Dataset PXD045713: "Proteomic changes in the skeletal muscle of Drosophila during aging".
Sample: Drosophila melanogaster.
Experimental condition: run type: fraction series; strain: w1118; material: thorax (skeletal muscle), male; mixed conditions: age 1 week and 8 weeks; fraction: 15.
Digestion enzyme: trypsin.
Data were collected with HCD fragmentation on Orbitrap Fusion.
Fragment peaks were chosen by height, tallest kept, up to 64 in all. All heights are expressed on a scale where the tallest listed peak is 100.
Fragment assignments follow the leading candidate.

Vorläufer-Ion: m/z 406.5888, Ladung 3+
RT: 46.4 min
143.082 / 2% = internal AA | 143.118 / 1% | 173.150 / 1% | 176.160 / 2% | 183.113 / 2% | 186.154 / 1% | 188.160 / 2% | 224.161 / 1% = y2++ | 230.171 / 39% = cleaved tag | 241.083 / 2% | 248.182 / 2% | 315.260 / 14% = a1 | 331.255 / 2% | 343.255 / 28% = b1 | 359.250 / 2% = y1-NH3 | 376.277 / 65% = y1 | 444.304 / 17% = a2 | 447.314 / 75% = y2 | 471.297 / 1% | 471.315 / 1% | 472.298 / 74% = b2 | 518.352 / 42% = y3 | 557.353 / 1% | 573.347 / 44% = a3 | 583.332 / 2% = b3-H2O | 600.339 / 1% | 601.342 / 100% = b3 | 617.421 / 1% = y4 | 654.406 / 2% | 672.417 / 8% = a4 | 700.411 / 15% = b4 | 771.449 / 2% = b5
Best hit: [TMT6plex]-LEEVAAK[TMT6plex] [99%]
Modified residues: a TMT 6/10/11-plex tag on the N-terminus and a TMT 6/10/11-plex tag on K7
Chemical formula: C49[13C]8H98N10[15N]2O16
Theoretical neutral mass: 1216.7433 Da
Share of listed intensity explained: 96%
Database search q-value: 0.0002
Protein: Arginine kinase 1 (Argk1, P48610)
Organism: Drosophila melanogaster
Neutral mass: 1216.745 Da
Stretches of unproven order: none